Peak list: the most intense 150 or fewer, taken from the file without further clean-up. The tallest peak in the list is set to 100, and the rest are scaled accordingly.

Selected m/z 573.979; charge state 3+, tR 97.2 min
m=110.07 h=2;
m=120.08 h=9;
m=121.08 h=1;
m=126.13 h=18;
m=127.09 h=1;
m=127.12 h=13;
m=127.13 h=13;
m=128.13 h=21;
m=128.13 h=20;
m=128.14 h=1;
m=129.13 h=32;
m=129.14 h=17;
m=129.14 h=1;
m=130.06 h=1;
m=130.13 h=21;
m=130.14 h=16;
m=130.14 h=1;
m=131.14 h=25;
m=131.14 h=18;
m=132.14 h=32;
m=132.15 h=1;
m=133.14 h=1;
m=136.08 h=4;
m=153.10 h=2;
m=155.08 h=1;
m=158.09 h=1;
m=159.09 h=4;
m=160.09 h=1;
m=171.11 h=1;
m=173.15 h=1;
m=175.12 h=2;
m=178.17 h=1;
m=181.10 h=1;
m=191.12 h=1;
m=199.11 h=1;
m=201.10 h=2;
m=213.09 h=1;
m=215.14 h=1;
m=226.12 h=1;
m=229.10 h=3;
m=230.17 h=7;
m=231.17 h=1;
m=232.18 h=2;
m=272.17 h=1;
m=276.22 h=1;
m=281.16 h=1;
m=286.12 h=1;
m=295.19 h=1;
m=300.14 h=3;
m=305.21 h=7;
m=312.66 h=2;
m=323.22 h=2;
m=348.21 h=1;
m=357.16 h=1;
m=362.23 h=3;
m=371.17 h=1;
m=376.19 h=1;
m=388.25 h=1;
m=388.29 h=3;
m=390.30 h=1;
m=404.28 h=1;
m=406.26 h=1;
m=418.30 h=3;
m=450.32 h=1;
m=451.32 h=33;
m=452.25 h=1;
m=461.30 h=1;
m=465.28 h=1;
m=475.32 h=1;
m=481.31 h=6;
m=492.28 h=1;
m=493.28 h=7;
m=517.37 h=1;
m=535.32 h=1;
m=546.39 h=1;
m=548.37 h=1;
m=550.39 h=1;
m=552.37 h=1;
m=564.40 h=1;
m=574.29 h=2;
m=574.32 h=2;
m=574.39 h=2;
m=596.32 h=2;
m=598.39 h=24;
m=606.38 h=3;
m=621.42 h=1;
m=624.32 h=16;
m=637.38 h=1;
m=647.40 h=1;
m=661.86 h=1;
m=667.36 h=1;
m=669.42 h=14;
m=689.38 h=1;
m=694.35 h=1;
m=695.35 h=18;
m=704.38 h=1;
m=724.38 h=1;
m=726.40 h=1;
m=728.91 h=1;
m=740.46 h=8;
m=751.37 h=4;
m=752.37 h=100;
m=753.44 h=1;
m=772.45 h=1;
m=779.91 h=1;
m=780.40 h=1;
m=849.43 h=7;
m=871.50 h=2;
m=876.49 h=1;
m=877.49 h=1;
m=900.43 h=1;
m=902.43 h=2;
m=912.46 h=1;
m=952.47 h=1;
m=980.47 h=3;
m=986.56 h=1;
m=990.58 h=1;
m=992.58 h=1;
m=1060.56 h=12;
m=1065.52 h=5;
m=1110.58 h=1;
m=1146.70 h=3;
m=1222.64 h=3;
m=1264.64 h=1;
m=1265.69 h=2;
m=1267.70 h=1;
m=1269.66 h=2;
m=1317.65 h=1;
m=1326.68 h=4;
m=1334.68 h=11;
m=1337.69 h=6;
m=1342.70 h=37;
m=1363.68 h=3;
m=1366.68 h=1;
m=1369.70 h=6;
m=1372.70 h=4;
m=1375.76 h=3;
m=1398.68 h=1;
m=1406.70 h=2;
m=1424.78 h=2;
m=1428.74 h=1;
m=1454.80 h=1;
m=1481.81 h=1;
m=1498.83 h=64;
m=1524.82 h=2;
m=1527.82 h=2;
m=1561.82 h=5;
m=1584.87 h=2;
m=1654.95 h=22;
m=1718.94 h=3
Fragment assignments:
120.08: immonium F
121.08: immonium F isotope
126.13: tag reporter
127.09: internal GP-CO
127.12: tag reporter
127.13: tag reporter
128.13: tag reporter
128.13: tag reporter
128.14: tag reporter
129.13: tag reporter
129.14: tag reporter
129.14: tag reporter
130.13: tag reporter
130.14: tag reporter
130.14: tag reporter
131.14: tag reporter
131.14: tag reporter
132.14: tag reporter
132.15: tag reporter
133.14: tag reporter
155.08: internal GP
201.10: internal PM-CO
226.12: internal AGP
229.10: internal PM
286.12: internal GPM
300.14: internal PMA
305.21: intact tag
357.16: internal MAGP
362.23: b1
371.17: internal PMAA
451.32: y1
465.28: a2
493.28: b2
596.32: a3
598.39: y2
624.32: b3
667.36: a4
669.42: y3
695.35: b4
724.38: a5
740.46: y4
752.37: b5
849.43: b6
871.50: y5
952.47: a7
980.47: b7
Potential peptides:
* [+304.2071]-GMMAGPMAAFK[+304.2071]: secure
Modifications: a TMTpro tag on the N-terminus and a TMTpro tag on K11; Elemental formula: C64[13C]14H128N14[15N]4O18S3; Monoisotopic mass: 1718.9167 Da; Explained intensity: 63%; Bond coverage: 10 of 10; Taxon: Mus musculus; Neutral mass: 1718.915 Da

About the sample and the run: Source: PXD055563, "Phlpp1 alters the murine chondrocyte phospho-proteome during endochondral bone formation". The sample originates from Mus musculus. Experimental condition: material: chondrocytes; extract: total protein (unenriched); fraction: 10. Proteolysis: trypsin. The instrument was Orbitrap Fusion Lumos.